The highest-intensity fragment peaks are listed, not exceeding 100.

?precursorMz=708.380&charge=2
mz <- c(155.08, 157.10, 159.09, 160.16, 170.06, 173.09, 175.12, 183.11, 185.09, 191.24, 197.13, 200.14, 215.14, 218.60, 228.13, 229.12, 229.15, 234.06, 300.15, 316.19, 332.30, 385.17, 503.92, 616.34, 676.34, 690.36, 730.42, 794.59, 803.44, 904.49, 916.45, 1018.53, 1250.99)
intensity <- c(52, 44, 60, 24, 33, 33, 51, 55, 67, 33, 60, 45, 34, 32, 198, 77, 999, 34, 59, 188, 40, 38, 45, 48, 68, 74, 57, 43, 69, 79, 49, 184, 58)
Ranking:
* LNVTSTWNLASPL (prob. 85%)
* other (prob. 15%)
Elemental formula: C64H102N16O20
Matched intensity: 56%
Protein's organism: Homo sapiens
Order not fixed by the main ion series: L1-N2, V3-T6, W7-N8, L9-A10, P12-L13
Assignments: 229.15: y2, 316.19: y3, 228.13: b2, 616.34: b6, 916.45: b8, 200.14: a2, 157.10: internal SP-CO, 185.09: internal SP, 159.09: W immonium

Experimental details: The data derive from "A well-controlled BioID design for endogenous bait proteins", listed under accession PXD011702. The origin of the sample is Homo sapiens. Recorded for this sample: strain: HCT116; material: cells; treatment: doxorubicin and biotin; dose: doxorubicin 1 µM; biotin 50 µM; time: 24 h; medium: McCoy's 5A with dialyzed FBS; extract: streptavidin enrichment of biotinylated proteins. The proteins were cleaved with trypsin. Mass spectrometer used: Q Exactive. Where isotope peaks gave a fragment's charge, it was converted to its singly charged m/z.